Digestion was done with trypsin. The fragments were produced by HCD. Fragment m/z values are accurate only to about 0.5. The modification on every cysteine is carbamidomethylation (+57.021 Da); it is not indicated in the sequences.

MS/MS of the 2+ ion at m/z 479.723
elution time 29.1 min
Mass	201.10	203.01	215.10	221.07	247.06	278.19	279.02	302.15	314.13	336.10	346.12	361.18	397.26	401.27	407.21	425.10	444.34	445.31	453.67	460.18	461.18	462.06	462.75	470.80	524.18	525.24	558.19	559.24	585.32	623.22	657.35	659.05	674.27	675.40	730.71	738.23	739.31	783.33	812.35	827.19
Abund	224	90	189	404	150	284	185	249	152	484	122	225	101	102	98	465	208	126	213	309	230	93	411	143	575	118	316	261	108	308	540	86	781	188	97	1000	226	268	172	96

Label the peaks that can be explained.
[(203.01, "b2-H2O"), (221.07, "b2"), (278.19, "y2"), (336.10, "b3"), (407.21, "y3-H2O or a4"), (425.10, "y3"), (470.80, "precursor-H2O^2"), (524.18, "y4"), (525.24, "y4 13C"), (623.22, "y5"), (738.23, "y6"), (739.31, "y6 13C"), (812.35, "b7")]

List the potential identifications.
GYDVVM(ox)MK (probable); else GYDVVMM(ox)K (unlikely)
The peaks do not settle the modification site.

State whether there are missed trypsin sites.
Zero missed sites.

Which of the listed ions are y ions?
y2, y3, y4, y5 and y6.